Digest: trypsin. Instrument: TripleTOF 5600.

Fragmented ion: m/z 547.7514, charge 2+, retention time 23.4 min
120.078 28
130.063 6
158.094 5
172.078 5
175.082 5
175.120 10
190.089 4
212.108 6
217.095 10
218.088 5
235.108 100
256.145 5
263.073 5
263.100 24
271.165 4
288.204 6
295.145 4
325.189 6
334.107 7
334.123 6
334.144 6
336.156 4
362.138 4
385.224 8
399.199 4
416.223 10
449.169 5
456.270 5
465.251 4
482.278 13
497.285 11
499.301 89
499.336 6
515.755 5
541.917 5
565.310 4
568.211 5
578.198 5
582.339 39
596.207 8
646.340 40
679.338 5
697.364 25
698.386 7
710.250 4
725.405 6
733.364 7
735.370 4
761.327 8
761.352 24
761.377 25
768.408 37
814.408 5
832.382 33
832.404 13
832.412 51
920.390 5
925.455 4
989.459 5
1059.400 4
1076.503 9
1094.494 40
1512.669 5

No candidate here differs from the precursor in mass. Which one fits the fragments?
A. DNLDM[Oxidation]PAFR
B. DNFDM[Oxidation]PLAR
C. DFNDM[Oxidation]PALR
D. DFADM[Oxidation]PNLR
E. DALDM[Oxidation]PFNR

Answer: D
Matched b and y ions by option: 2 for A, 2 for B, 5 for C, 11 for D and 2 for E.

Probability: 99%
Fragment annotation:
120.078 imm. F
158.094 y1-NH3
175.120 y1
235.108 a2
263.073 int DM[Oxidation]
263.100 b2
288.204 y2
325.189 int PNL
334.107 int ADM[Oxidation]
334.144 b3
385.224 y3-NH3
449.169 b4
482.278 y4-NH3
499.301 y4
515.755 precursor-CH4SO(2+)
568.211 a5
578.198 b5-H2O
582.339 y5-CH4SO
596.207 b5
646.340 y5
697.364 y6-CH4SO
761.352 y6
768.408 y7-CH4SO
814.408 y7-H2O
832.404 y7
920.390 b8
1094.494 precursor